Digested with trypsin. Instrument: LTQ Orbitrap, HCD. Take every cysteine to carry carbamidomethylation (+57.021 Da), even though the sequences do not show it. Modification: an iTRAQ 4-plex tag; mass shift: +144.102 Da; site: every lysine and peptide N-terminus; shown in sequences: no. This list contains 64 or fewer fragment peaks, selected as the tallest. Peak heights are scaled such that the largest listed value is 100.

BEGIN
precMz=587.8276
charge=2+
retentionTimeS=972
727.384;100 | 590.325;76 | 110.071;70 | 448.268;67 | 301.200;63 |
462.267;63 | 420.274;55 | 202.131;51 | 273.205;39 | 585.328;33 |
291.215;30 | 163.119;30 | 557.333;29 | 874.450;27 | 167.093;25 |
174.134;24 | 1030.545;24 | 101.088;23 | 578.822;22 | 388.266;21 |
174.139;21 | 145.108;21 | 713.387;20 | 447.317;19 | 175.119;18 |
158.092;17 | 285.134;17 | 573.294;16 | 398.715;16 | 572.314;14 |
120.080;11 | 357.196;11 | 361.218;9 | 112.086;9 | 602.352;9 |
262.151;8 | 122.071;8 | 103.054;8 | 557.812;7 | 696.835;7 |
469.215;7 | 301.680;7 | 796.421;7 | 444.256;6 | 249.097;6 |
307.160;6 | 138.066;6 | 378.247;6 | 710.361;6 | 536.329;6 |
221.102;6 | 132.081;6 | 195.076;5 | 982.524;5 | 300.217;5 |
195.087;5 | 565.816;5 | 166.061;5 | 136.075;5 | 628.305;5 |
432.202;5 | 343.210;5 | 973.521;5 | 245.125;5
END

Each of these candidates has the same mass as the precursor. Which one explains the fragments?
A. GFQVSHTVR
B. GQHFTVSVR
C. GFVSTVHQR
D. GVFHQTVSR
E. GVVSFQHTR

D - GVFHQTVSR.

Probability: 0.99
Assigned peaks: imm(H) (110.071) | imm(R-NH3) (112.086) | imm(F) (120.080) | intact tag (145.108) | y1-NH3 (158.092) | a1 (174.134) | y1 (175.119) | b1 (202.131) | y2-NH3 (245.125) | y2 (262.151) | a2 (273.205) | internal-FH (285.134) | b2 (301.200) | y3-H2O (343.210) | b5^2 (357.196) | y3 (361.218) | b6-H2O^2 (398.715) | a3 (420.274) | y4-H2O (444.256) | b3 (448.268) | y4 (462.267) | a4 (557.333) | y5-H2O (572.314) | y5-NH3 (573.294) | parent-H2O^2 (578.822) | b4 (585.328) | y5 (590.325) | y6-NH3 (710.361) | b5 (713.387) | y6 (727.384) | b6-H2O (796.421) | y7 (874.450) | y8 (973.521) | b8-H2O (982.524)